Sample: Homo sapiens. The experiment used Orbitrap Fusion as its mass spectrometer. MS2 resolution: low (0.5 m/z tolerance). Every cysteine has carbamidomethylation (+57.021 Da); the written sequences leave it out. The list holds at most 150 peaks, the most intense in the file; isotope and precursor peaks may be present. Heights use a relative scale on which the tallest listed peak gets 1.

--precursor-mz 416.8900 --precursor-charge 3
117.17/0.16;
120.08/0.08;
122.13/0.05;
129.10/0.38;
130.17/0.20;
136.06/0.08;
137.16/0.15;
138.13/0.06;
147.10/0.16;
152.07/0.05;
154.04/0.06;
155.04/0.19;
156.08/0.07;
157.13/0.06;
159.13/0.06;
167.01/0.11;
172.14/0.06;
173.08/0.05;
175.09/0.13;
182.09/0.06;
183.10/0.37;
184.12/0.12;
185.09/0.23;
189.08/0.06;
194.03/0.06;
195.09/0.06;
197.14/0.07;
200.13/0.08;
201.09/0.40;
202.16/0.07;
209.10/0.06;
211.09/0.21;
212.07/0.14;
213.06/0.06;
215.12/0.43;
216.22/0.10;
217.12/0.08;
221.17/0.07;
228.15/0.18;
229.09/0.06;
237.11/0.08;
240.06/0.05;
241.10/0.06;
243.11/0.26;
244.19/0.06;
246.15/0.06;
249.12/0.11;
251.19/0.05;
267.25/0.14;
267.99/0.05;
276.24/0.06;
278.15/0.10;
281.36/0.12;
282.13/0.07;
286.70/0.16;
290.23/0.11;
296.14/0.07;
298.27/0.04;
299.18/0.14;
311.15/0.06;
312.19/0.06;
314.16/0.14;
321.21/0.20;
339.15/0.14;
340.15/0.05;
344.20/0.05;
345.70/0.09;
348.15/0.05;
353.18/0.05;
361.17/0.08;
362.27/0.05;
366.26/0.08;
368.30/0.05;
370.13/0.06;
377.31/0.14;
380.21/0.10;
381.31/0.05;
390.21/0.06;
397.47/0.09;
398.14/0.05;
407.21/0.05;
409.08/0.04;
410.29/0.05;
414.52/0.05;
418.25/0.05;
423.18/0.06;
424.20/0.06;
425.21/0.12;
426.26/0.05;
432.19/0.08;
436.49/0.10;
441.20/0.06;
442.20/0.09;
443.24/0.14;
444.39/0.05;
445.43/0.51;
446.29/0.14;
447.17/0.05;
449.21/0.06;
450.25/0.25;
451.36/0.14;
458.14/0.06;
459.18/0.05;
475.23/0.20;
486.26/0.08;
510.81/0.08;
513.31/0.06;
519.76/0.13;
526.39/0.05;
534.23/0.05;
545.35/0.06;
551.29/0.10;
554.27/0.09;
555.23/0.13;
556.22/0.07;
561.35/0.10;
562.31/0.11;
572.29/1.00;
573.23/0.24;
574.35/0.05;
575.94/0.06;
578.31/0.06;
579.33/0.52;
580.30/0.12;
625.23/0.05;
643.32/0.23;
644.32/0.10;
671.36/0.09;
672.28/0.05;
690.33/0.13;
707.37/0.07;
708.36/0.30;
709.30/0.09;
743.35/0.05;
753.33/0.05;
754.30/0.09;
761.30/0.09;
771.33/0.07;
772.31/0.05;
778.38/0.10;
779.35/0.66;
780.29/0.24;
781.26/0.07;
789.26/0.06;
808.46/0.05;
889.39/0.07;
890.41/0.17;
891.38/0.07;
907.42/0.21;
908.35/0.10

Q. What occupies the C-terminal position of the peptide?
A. K = lysine.

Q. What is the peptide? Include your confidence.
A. LEVQAEEER[Label:13C(6)15N(4)]K[Label:13C(6)15N(2)]
Confidence: confident
Other candidates: none found

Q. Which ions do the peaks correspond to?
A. y1 at 155.04 | a2 at 215.12 | b2 at 243.11 | a3 at 314.16 | y2 at 321.21 | a4 at 442.20 | y7-H2O++ at 445.43 | y3 at 450.25 | y4-NH3 at 562.31 | y4 at 579.33 | y4 isotope at 580.30 | y5 at 708.36 | y5 isotope at 709.30 | y6 at 779.35 | y6 isotope at 780.29 | y7 at 907.42 | y7 isotope at 908.35

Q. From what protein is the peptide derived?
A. Pinin (PNN, Q9H307), residues 177 to 186.